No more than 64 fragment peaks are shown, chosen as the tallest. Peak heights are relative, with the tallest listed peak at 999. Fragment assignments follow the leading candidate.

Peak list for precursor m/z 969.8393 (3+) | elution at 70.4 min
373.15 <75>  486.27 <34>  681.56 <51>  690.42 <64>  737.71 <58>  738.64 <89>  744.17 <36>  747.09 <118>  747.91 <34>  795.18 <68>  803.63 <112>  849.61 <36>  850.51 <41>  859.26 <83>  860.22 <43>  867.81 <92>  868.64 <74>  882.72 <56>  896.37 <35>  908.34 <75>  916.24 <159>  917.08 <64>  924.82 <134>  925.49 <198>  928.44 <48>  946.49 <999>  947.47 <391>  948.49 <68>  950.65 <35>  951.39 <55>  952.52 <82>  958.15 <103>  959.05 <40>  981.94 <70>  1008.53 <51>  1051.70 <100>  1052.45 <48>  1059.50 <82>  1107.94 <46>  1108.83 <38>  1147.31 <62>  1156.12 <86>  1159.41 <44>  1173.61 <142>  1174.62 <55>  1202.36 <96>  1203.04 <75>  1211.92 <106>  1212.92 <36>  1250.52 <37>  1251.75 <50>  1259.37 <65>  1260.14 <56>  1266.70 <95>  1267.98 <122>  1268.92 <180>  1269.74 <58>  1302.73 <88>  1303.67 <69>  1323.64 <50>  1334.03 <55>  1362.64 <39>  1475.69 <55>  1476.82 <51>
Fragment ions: y3 373.15; y4 486.27; b12 2+ 690.42; b13 2+ 747.09; b14 2+ 803.63; b15-H2O 2+ or b15-NH3 2+ 859.26; b15 2+ 867.81; b16-H2O 2+ 916.24; b16 2+ 924.82; b8 925.49; y8-H2O 928.44; y8 946.49; y8 iso1 947.47; y9 1059.50; y10 1173.61; y10 iso1 1174.62; b21 2+ or y21 2+ 1211.92; b11 1250.52; b22 2+ 1267.98; y11 1302.73; y11 iso1 1303.67; b12-NH3 1362.64
Sequences that fit: {"QLENIGNRPDIEIIENIPYAELPEK": "99%"}
Calculated mass: 2906.5026 Da
Error: -2.2 ppm
Share of listed intensity explained: 55%
Bonds covered: 10 of 24

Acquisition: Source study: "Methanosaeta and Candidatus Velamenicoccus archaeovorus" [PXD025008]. Sample details: run type: fraction series; organism: Methanosaeta and Candidatus Velamenicoccus archaeovorus (enrichment culture); material: cells; medium: methanogenic medium with limonene as carbon source; extract: 10 000 S pellet (10kS cells); fraction: gel slice 01. Digestion enzyme: trypsin. Instrument: LTQ Orbitrap Velos; fragmentation: CID. Expect fragment mass errors of up to 0.5 m/z.